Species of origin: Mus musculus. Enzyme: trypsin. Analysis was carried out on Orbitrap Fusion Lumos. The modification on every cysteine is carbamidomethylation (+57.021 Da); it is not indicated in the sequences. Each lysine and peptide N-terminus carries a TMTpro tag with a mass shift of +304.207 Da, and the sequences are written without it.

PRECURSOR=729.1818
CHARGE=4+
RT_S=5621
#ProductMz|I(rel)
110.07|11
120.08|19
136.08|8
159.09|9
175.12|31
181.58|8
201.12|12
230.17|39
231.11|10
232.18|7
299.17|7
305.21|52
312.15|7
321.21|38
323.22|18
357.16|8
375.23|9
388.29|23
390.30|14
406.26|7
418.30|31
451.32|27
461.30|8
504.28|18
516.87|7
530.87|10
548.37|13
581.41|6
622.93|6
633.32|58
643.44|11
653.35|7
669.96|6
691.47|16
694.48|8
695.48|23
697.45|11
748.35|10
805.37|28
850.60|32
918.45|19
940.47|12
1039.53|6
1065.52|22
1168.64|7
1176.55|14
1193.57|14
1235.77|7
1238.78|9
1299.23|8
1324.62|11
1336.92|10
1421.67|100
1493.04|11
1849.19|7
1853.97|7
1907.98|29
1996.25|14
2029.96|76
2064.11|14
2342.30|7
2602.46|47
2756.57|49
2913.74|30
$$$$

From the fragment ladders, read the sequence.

Precursor (4+) at m/z 729.1818: neutral mass 2912.698 Da.

The y-ion series, read from the C-terminus, with a start of 19.018 (water plus a proton):
y1 175.12: +156.10 = R
y3 375.23: +200.11 = a gap (could be L/I + S, or T + V, in either order)
y4 504.28: +129.05 = E
y5 633.32: +129.04 = E
y6 748.35: +115.03 = D
y7 805.37: +57.02 = G
y8 918.45: +113.08 = L/I
y9 1065.52: +147.07 = F
y10 1193.57: +128.05 = Q
y11 1324.62: +131.05 = M
y12 1421.67: +97.05 = P
y13 1853.97: +432.30 = K(+304.21)
y15 2064.11: +210.14 = a gap (could be L/I + P, in either order)
Subtracting the last y ion from MH+: 849.60 = a gap (could be K(+304.21) + L/I, after taking off the terminal +304.21, in either order)

Reading the b ions from the N-terminus, with a proton (1.007) as the start:
b1 418.30: +417.29 = L/I with the terminal +304.21
b2 850.60: +432.30 = K(+304.21)
b 1493.04: +642.44 = a gap that this step does not resolve
b 1849.19: +356.15 = a gap that this step does not resolve
b 1996.25: +147.06 = F

Reading, N- to C-terminus: LK(210.14 Da)KPMQFLGDEE(200.11 Da)R (unresolved stretches are given as masses). Leu and Ile weigh the same, so both are written L.

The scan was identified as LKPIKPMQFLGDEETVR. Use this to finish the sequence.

- PI: calculated 210.137, observed 210.14
- TV: calculated 200.116, observed 200.11
The whole peptide comes to 2912.698 Da, against 2912.698 measured.

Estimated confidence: 99%
Fragment assignments:
- 175.12: y1
- 375.23: y3
- 504.28: y4
- 633.32: y5
- 748.35: y6
- 805.37: y7
- 918.45: y8
- 1065.52: y9
- 1193.57: y10
- 1324.62: y11
- 1421.67: y12
- 1853.97: y13
- 2064.11: y15
- 418.30: b1
- 850.60: b2
- 530.87: b4(2+)
- 1493.04: b5
- 1849.19: b8
- 1996.25: b9
- 1176.55: y10-NH3
- 390.30: a1
- 201.12: internal TV
- 357.16: internal PMQ
- 643.44: internal KPI
- 120.08: immonium F
- 305.21: cleaved tag